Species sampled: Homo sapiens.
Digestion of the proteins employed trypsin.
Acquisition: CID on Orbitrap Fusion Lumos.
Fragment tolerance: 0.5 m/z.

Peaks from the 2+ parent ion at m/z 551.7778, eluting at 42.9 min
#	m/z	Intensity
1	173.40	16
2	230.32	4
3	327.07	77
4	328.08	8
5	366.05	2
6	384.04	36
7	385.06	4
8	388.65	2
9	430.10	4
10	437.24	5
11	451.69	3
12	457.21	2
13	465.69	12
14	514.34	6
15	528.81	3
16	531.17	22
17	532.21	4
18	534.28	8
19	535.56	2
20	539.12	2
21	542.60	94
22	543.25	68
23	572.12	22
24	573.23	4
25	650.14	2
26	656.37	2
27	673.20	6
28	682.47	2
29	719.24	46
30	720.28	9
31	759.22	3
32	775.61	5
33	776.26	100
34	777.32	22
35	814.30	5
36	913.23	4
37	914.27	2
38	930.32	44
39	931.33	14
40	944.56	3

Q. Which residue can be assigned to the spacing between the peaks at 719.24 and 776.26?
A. The peaks are 57.02 apart, matching glycine (G) with residue mass 57.02.

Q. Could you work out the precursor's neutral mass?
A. That works out to 1101.541 Da: (m/z − 1.00728) × 2.

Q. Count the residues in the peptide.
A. Peptide length = 11 residues.

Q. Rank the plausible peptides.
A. (tmt)-GGGGNFGPGPG, probability 99%

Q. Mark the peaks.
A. 327.07 -> y4 | 366.05 -> y5-18 | 384.04 -> y5 | 385.06 -> y5 isotope | 430.10 -> a4 | 531.17 -> y6 | 532.21 -> y6 isotope | 542.60 -> parent-18(2+) | 572.12 -> b5 | 573.23 -> b5 isotope | 719.24 -> b6 | 720.28 -> b6 isotope | 776.26 -> b7 | 777.32 -> b7 isotope | 913.23 -> b9-17 | 914.27 -> b9-17 isotope | 930.32 -> b9 | 931.33 -> b9 isotope

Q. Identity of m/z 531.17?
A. The peak at m/z 531.17 is y6: the last 6 residues (FGPGPG), charge 1+.

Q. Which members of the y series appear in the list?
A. y4, y5 and y6.

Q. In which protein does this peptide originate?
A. Heterogeneous nuclear ribonucleoproteins A2/B1 (HNRNPA2B1, P22626), residues 214 to 224.